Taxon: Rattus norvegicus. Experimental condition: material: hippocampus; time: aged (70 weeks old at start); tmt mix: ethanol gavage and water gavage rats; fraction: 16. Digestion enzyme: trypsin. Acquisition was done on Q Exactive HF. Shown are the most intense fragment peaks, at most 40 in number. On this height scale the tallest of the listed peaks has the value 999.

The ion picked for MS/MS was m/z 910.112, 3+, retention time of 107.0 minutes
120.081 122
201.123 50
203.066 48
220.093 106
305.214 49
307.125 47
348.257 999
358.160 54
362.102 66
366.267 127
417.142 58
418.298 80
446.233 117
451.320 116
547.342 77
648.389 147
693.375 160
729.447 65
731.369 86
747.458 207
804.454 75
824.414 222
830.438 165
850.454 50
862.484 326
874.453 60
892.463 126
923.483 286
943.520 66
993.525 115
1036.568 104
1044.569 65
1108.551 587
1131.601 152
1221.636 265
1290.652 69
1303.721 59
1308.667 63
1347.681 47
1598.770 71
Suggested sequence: [TMTpro]-IETVDMDISGC[Carbamidomethyl]EALEDLLLSSN
Estimated confidence: 0.99
Other contenders: n/a
Formula: C108[13C]7H191N25[15N]2O44S2 | Theoretical neutral mass: 2727.3155 Da | Cleavages seen: 11 of 21 | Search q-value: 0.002 | Precursor neutral mass: 2727.314 Da | Termini: one end was not made by the enzyme | Stretches of unproven order: G10-L19, S21-N22
Assignments: [(1108.551, "b7+"), (862.484, "b5+"), (1221.636, "b8+"), (747.458, "b4+"), (648.389, "b3+"), (993.525, "b6+"), (220.093, "y2+"), (418.298, "b1+"), (547.342, "b2+"), (1290.652, "b9-H2O+"), (362.102, "int(DMD)"), (729.447, "b4-H2O+"), (1308.667, "b9+"), (358.160, "int(LED)"), (305.214, "intact tag"), (203.066, "y2-NH3+"), (307.125, "y3+"), (1347.681, "b10-H2O+")]